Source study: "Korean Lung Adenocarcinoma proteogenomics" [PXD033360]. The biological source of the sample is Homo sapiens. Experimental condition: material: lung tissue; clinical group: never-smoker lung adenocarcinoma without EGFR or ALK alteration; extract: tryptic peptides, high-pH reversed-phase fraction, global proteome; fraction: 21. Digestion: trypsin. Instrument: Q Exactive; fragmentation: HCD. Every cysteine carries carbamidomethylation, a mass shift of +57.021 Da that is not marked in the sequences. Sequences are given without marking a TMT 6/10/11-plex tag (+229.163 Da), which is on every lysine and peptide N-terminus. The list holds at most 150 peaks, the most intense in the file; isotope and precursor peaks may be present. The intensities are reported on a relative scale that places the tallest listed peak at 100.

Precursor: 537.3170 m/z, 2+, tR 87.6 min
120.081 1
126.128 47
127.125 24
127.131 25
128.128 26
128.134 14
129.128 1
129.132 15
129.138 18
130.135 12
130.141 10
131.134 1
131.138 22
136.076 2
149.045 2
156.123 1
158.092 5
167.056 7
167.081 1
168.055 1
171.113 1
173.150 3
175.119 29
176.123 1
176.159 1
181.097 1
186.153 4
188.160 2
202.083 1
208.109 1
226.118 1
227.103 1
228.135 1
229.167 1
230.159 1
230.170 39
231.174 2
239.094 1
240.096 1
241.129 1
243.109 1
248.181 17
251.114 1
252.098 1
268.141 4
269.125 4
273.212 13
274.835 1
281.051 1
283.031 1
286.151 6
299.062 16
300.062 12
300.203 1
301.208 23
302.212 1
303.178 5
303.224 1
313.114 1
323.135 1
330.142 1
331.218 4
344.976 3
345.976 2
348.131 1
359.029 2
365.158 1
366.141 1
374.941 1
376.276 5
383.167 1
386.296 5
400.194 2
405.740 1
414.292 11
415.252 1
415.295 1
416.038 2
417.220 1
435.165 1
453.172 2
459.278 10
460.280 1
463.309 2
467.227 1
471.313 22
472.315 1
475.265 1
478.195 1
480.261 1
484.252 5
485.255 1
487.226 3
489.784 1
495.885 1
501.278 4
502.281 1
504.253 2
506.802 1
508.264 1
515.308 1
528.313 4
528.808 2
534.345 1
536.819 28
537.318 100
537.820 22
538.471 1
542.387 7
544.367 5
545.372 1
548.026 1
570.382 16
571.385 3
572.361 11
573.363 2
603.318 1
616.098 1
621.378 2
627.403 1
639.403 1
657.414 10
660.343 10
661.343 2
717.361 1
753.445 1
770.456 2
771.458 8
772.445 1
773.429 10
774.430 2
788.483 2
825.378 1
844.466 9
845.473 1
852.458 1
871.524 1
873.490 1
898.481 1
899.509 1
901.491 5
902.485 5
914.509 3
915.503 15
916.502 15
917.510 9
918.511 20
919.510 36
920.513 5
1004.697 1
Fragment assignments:
175.119	y1 +R
303.178	y2 +Q
417.220	y3 +N
504.253	y4 +S
603.318	y5 +V
660.343	y6 +G
773.429	y7 +I
301.208	b1 +A
414.292	b2 +I
471.313	b3 +G
570.382	b4 +V
657.414	b5 +S
771.458	b6 +N
899.509	b7 +Q
158.092	y1-NH3
286.151	y2-NH3
400.194	y3-NH3
487.226	y4-NH3
639.403	b5-H2O
753.445	b6-H2O
273.212	a1
386.296	a2
542.387	a4
871.524	a7
528.313	prec-H2O++
528.808	prec-NH3++
537.318	prec++
330.142	int(SNQ)
230.170	tag ion
126.128	reporter
127.125	reporter
127.131	reporter
128.128	reporter
128.134	reporter
129.128	reporter
129.132	reporter
129.138	reporter
130.135	reporter
130.141	reporter
131.134	reporter
131.138	reporter
176.123	y1 isotope
231.174	tag ion isotope
302.212	b1 isotope
415.295	b2 isotope
472.315	b3 isotope
537.820	prec++ isotope
571.385	b4 isotope
661.343	y6 isotope
774.430	y7 isotope
Best match: AIGVSNQR
ID confidence: firm, 99%
Modified residues: only the fixed ones
Molecular formula: C42[13C]4H81N14[15N]O14
Precursor mass error: +0.2 ppm
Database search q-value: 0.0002
Observed mass: 1072.619 Da
Residues the ladder does not order: none